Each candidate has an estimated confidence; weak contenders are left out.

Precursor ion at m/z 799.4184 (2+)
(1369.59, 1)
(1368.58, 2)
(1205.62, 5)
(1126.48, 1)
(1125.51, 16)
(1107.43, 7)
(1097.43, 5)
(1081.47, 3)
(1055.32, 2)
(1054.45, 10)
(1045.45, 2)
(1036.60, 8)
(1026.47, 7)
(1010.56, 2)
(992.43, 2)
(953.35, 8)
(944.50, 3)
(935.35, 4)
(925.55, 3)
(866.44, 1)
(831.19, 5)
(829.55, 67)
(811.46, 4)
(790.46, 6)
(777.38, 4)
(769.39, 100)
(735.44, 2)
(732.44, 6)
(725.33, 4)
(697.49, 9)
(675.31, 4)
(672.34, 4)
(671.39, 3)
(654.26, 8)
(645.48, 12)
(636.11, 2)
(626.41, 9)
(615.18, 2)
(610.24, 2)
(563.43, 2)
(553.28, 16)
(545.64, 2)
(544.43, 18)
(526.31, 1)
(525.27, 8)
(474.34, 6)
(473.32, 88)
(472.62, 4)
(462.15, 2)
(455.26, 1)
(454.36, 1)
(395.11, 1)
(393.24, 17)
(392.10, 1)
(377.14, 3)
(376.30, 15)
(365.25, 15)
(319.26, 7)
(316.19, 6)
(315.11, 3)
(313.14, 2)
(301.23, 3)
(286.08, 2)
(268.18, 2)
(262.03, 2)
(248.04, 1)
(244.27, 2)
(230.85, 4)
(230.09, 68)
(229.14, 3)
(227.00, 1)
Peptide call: [+229.1629]-YC[+57.0215]TDPSTAPK[+229.1629]
Conf.: secure, 99%
Other candidates: none
PTMs: a TMT 6/10/11-plex tag on the N-terminus, carbamidomethylation on C2 and a TMT 6/10/11-plex tag on K10
Error: -0.1 ppm
Matched intensity: 74%
Bonds covered: 9 of 9
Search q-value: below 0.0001
From protein: Pancreatic secretory granule membrane major glycoprotein GP2 (Gp2, Q9D733)
Location: 173-182
Protein's organism: Mus musculus
Precursor neutral mass: 1596.822 Da
Fragment matches: a1 (365.25), y1 (376.30), y1 13C (377.14), b1 (393.24), y2 (473.32), y2 13C (474.34), a2 (525.27), y3 (544.43), b2 (553.28), a3 (626.41), y4 (645.48), b3 (654.26), y5 (732.44), b4 (769.39), parent-H2O 2+ (790.46), y6-H2O (811.46), y6 (829.55), b5 (866.44), b6-H2O (935.35), y7 (944.50), b6 (953.35), a7 (1026.47), b7-H2O (1036.60), y8 (1045.45), b7 (1054.45), b7 13C (1055.32), a8 (1097.43), b8-H2O (1107.43), b8 (1125.51), b8 13C (1126.48), y9 (1205.62)

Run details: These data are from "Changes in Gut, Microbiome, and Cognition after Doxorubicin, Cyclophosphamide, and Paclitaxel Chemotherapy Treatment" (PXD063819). The sample analysed here came from Mus musculus. Digestion: trypsin. The peptides were measured on Orbitrap Eclipse. Low-resolution MS/MS; allow 0.5 m/z on fragment masses.